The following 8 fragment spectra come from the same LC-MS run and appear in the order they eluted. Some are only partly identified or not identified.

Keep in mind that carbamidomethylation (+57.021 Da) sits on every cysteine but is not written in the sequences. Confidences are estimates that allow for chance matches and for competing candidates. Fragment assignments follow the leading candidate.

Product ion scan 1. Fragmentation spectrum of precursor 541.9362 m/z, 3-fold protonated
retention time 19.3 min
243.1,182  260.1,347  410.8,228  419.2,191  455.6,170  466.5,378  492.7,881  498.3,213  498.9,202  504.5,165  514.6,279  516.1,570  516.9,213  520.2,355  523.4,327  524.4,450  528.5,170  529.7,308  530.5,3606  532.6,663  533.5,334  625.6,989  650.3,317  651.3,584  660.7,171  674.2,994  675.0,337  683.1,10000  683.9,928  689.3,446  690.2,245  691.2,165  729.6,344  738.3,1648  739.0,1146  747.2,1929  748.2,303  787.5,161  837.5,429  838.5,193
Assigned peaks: 651.3 y5, 837.5 y6 +W, 625.6 y10^2+, 683.1 y11^2+ +N(+0.98), 747.2 y12^2+ +Q, 260.1 b2 +MQ, 787.5 b7, 738.3 y12-18^2+ or y12-17^2+, 838.5 y6 M+1
Possible peptides:
1. MQN(+0.98)GKVKWFNNEK 90%
Intensity explained: 52%

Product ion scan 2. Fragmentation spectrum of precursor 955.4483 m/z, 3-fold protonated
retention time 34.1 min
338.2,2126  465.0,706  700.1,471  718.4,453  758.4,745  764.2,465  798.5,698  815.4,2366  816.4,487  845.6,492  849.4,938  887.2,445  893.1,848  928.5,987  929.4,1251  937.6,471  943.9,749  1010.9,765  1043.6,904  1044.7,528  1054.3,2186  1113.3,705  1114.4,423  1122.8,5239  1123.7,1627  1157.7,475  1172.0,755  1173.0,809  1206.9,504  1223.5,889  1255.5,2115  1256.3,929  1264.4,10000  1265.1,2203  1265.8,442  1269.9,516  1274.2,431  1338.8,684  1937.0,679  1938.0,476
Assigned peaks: 338.2 y2 +YR, 718.4 y5 +HKD, 815.4 y6 +P, 928.5 y7 +L, 465.0 y7^2+, 1043.6 y8 +D, 1269.9 y10 +IL, 700.1 y11^2+ +Q(+0.98), 764.2 y12^2+ +Q, 929.4 y15^2+ +TND, 1010.9 y16^2+ +Y, 1054.3 y17^2+ +S, 1122.8 y18^2+ +H, 1172.0 y19^2+ +V, 849.4 y21^3+ +TT, 893.1 y22^3+ +M, 758.4 b7, 845.6 b8 +S, 1223.5 b11 +YTN, 1937.0 b17, 1206.9 b21^2+, 1264.4 b22^2+ +D, 1255.5 b22-18^2+ or b22-17^2+, 816.4 y6 M+1, 1044.7 y8 M+1, 1938.0 b17 M+1
Possible peptides:
1. GMMTTVHSYTNDQQ(+0.98)ILDLPHKDYR 50%
2. GMMTTVHSYTNDQ(+0.98)QILDLPHKDYR 25%
3. GMMTTVHSYTN(+0.98)DQQILDLPHKDYR 10%

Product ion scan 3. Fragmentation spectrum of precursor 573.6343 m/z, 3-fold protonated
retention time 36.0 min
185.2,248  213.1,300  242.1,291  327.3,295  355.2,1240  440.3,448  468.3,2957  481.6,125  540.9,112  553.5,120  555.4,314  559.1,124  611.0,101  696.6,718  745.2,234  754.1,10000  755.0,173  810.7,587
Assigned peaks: 468.3 y8^2+, 696.6 y13^2+, 754.1 y14^2+ +D, 810.7 y15^2+ +I, 213.1 b2 +VI, 185.2 a2
Possible peptides:
1. VIDGNN(+0.98)GLFVAMPSKR 80%

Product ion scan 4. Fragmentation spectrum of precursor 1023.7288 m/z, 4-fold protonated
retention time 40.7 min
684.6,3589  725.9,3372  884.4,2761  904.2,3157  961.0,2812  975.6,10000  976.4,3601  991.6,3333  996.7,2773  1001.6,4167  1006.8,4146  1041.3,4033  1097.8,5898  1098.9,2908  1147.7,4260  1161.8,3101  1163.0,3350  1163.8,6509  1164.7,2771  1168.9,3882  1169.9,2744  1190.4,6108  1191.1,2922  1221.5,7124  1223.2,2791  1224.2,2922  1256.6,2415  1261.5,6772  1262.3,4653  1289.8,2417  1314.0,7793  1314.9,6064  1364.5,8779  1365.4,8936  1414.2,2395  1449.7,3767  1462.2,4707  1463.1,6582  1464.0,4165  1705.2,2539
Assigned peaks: 684.6 y6, 1001.6 y9 +SMV, 1161.8 y10 +C, 1289.8 y12 +GA, 1449.7 y13 +C, 1097.8 y19^2+, 1163.0 y20^2+ +M, 1314.0 y22^2+ +WD, 1364.5 y23^2+ +T, 1462.2 y25^2+ +PV, 1223.2 y32^3+, 1261.5 y33^3+ +N(+0.98), 884.4 b16^2+, 1006.8 b18^2+ +MN, 1705.2 b30^2+
Possible peptides:
1. NPVN(+0.98)VKGEKTTPVTWDMNCLEEVCGACSMVINGKPR 25%
2. N(+0.98)PVNVKGEKTTPVTWDMNCLEEVCGACSMVINGKPR 20%
3. NPVNVKGEKTTPVTWDMN(+0.98)CLEEVCGACSMVINGKPR 15%
4. NPVNVKGEKTTPVTWDMNCLEEVCGACSMVIN(+0.98)GKPR 10%

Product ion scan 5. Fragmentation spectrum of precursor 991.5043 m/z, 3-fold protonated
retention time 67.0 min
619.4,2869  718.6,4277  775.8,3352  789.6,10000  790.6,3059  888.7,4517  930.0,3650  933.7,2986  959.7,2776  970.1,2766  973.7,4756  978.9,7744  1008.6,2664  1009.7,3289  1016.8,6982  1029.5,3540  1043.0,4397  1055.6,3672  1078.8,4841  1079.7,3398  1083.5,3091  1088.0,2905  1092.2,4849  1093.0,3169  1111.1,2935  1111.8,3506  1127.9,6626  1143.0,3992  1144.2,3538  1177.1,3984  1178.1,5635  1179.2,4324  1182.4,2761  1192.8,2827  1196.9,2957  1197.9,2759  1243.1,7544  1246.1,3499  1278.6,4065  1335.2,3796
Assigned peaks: 619.4 y5, 718.6 y6 +V, 789.6 y7 +A, 888.7 y8 +V, 959.7 y9 +A, 1016.8 y10 +G, 1088.0 y11 +A, 1192.8 y23^2+, 1043.0 b21^2+, 1243.1 b25^2+, 1278.6 b26^2+ +A, 1335.2 b27^2+ +L, 970.1 b19-18^2+, 790.6 y7 M+1
Possible peptides:
1. GGVIM(+15.99)DVINAEQ(+0.98)AKIAEEAGAVAVMALER 55%
2. GGVIM(+15.99)DVIN(+0.98)AEQAKIAEEAGAVAVMALER 20%

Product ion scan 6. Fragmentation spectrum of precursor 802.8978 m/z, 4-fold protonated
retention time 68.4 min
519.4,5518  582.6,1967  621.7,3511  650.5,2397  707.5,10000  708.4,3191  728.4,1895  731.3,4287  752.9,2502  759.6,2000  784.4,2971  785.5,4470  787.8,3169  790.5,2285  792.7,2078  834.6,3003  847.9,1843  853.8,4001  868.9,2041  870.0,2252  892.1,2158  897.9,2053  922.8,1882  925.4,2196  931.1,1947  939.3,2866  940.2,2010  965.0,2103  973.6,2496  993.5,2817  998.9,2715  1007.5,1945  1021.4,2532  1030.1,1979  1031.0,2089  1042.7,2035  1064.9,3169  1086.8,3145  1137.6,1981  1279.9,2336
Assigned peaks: 519.4 y4, 650.5 y5 +M, 707.5 y6 +G, 1007.5 y27^3+, 728.4 b7, 731.3 b14^2+, 1031.0 b19^2+, 1086.8 b20^2+ +L, 1137.6 b21^2+ +T, 1279.9 b24^2+ +QVG, 708.4 y6 M+1
Possible peptides:
1. GMDIVIVTTAN(+0.98)TDEEARELLTQVGMPFQK selected as M+1 45%
2. GMDIVIVTTAN(+0.98)TDEEARELLTQ(+0.98)VGMPFQK 5%
3. GMDIVIVTTANTDEEAR(+0.98)ELLTQ(+0.98)VGMPFQK 5%

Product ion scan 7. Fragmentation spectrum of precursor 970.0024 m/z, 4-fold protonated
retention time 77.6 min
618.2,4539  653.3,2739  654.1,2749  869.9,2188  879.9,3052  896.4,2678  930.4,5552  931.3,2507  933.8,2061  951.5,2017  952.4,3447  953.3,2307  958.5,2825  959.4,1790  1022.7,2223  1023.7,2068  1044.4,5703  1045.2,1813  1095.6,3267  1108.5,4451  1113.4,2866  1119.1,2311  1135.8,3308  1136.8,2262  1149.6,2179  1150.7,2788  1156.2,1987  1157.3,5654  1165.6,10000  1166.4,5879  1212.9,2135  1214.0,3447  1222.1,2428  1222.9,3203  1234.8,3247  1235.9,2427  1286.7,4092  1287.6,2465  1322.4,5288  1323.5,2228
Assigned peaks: 930.4 y18^2+, 1044.4 y20^2+ +EV, 1108.5 y21^2+ +Q, 1165.6 y22^2+ +N, 1222.1 y23^2+ +L, 1286.7 y24^2+ +E, 1322.4 y25^2+ +A, 1022.7 b10, 1135.8 b11 +L, 1234.8 b12 +V, 1095.6 b21^2+, 1136.8 b11 M+1, 1235.9 b12 M+1
Possible peptides:
1. VPTPNVSLVDLVAELNQEVTAEEVN(+0.98)AALKEAAEGDLK 65%

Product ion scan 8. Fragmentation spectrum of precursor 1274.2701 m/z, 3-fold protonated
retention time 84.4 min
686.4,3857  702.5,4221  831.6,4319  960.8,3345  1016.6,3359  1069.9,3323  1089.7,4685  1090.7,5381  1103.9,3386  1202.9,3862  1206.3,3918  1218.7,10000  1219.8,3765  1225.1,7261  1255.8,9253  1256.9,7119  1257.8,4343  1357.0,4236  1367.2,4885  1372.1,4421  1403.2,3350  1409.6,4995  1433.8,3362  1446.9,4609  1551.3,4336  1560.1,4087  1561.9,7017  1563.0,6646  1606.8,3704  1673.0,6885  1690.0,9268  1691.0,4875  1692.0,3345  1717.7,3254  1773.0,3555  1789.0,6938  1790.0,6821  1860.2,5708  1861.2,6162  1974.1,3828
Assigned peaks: 702.5 y6, 831.6 y7 +E, 960.8 y8 +E, 1089.7 y9 +E, 1218.7 y10 +E, 1446.9 y12 +DI, 1561.9 y13 +D, 1691.0 y14 +Q(+0.98), 1790.0 y15 +V, 1974.1 y17 +IA, 1225.1 y22^2+, 1403.2 y26^2+, 1202.9 b11, 1016.6 b20^2+ or b9, 1219.8 y10 M+1, 1563.0 y13 M+1, 1692.0 y14 M+1
Possible peptides:
1. EQGSPKYLLAN(+0.98)GLGSDTDIAVQ(+0.98)DDIEEEESLDIVR 55%
2. EQGSPKYLLAN(+0.98)GLGSDTDIAVQDDIEEEESLDIVR selected as M+1 15%

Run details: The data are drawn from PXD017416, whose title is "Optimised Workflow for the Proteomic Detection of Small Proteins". Organism: Bacillus subtilis subsp. subtilis str. 168. Enzymatic digestion was performed using trypsin. The fragmentation method was CID. Fragment masses are of low resolution, good to about 0.5 m/z.